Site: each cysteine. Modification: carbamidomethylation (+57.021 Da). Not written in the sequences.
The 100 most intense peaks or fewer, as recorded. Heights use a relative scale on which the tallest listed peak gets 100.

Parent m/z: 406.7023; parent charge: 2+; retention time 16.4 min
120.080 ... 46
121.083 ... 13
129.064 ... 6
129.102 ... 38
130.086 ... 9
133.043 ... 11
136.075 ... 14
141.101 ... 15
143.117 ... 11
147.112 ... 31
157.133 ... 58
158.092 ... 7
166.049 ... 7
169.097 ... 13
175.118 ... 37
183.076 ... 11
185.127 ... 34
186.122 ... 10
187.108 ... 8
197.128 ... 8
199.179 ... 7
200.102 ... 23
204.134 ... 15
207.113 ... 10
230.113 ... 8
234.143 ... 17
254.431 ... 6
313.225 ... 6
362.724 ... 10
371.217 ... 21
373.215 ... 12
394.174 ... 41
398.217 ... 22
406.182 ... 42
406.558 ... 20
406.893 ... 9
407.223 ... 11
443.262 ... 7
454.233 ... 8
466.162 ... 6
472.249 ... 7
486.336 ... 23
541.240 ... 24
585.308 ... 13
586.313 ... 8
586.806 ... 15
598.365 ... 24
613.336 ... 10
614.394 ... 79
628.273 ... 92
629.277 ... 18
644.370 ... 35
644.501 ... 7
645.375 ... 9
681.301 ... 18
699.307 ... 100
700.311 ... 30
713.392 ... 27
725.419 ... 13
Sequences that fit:
* IASFCSK (leaning, 70%)
* LASFCSK (doubtful, 30%)
Observed mass: 811.390 Da
Assigned peaks, taking the likeliest candidate: 699.307: y6 | 628.273: y5 | 157.133: a2 | 120.080: Imm-F | 394.174: y3 | 129.102: y1-H2O | 185.127: b2 | 147.112: y1 | 700.311: y6 13C | 541.240: y4 | 681.301: y6-H2O | 629.277: y5 13C | 234.143: y2 | 121.083: Imm-F 13C | 133.043: Imm-C(cam) | 130.086: y1-NH3

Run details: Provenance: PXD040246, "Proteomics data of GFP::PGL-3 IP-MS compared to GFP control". The sample comes from Caenorhabditis elegans. Sample conditions: material: embryos; treatment: heat stress (26 °C); extract: GFP-Trap immunoprecipitation. Digestion protease: trypsin. Run on Orbitrap Exploris 480, fragmented with HCD.